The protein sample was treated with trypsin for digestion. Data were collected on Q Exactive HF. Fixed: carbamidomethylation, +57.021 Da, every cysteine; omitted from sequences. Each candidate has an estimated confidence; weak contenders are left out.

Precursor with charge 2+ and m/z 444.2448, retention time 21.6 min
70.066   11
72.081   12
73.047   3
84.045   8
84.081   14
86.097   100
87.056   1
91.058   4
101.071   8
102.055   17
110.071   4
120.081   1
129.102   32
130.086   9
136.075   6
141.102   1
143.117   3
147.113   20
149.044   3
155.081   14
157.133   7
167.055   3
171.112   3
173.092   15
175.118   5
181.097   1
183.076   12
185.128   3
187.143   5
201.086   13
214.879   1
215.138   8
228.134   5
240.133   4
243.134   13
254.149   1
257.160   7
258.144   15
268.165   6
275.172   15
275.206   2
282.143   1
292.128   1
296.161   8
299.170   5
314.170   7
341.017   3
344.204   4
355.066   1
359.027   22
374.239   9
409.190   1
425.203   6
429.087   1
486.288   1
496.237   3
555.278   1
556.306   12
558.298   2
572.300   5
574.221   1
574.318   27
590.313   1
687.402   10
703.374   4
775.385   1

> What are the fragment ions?
147.113 -> y1+; 275.172 -> y2+; 374.239 -> y3+; 574.318 -> y5+; 687.402 -> y6+; 344.204 -> y6++; 201.086 -> b2+; 314.170 -> b3+; 129.102 -> y1-H2O+; 130.086 -> y1-NH3+; 257.160 -> y2-H2O+; 258.144 -> y2-NH3+; 556.306 -> y5-H2O+; 183.076 -> b2-H2O+; 296.161 -> b3-H2O+; 425.203 -> b4-H2O+; 496.237 -> b5-H2O+; 102.055 -> a1+; 173.092 -> a2+; 143.117 -> internal-AV-CO; 157.133 -> internal-AL-CO; 171.112 -> internal-AV; 185.128 -> internal-AL; 215.138 -> internal-LE-CO; 228.134 -> internal-VQ; 243.134 -> internal-LE; 299.170 -> internal-AVQ; 72.081 -> immonium V; 84.045 -> immonium E-H2O; 84.081 -> immonium K-NH3; 86.097 -> immonium L/I; 101.071 -> immonium Q

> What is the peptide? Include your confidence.
#1 EALEAVQK [99%]

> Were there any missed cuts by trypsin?
Count: 0.

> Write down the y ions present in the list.
y1, y2, y3, y5 and y6.

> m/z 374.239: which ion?
m/z: 374.239 | Ion: y3+ | Description: the last 3 residues (VQK), charge 1+